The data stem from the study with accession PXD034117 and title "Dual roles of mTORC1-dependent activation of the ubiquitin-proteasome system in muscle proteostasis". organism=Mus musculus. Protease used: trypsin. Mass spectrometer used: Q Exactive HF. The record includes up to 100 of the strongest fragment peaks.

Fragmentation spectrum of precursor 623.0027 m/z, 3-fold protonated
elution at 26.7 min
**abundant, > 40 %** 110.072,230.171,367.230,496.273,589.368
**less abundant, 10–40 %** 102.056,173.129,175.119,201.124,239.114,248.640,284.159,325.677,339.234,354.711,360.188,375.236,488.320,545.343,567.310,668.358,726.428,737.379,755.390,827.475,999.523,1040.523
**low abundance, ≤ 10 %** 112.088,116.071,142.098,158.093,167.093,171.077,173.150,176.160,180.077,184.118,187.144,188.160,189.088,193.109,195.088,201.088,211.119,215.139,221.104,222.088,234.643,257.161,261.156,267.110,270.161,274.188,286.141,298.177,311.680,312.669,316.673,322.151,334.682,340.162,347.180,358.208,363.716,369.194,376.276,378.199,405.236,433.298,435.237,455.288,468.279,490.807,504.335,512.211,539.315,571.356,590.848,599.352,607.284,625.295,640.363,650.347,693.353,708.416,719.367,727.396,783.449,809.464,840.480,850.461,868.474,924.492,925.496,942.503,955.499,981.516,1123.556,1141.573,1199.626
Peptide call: [+229.1629]-HEATSLGDTHTLTVR (99%)
Monoisotopic mass: 1865.9798 Da; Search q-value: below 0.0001; Protein match: Obscurin (Obscn, A2AAJ9); Taxon: Mus musculus; Precursor neutral mass: 1865.986 Da; Order taken from the database: none
Fragment annotation:
102.056  immonium E
110.072  immonium H
112.088  immonium R-NH3
158.093  y1-NH3
171.077  int. TS-H2O
173.129  int. SL-CO
175.119  y1
184.118  b1++
187.144  int. TL-CO
189.088  int. TS
201.088  int. EA
201.124  int. SL
211.119  int. TH-CO
215.139  int. TL
221.104  int. TH-H2O
230.171  whole tag
239.114  int. TH
248.640  b2++
257.161  y2-NH3
274.188  y2
284.159  b3++
286.141  int. LGD
322.151  int. THT-H2O
325.677  b4-H2O++
334.682  b4++
339.234  a1
340.162  int. THT
354.711  y6-H2O++
358.208  y3-NH3
363.716  y6++
367.230  b1
369.194  b5-H2O++
375.236  y3
378.199  b5++
405.236  y7-H2O++
468.279  a2
488.320  y4
496.273  b2
539.315  a3
567.310  b3
571.356  y5-H2O
589.368  y5
640.363  a4
650.347  b4-H2O
668.358  b4
708.416  y6-H2O
726.428  y6
727.396  a5
737.379  b5-H2O
755.390  b5
809.464  y7-H2O
827.475  y7
840.480  a6
850.461  b6-H2O
868.474  b6
924.492  y8-H2O
925.496  b7
942.503  y8
981.516  y9-H2O
999.523  y9
1040.523  b8
1123.556  b9-H2O
1141.573  b9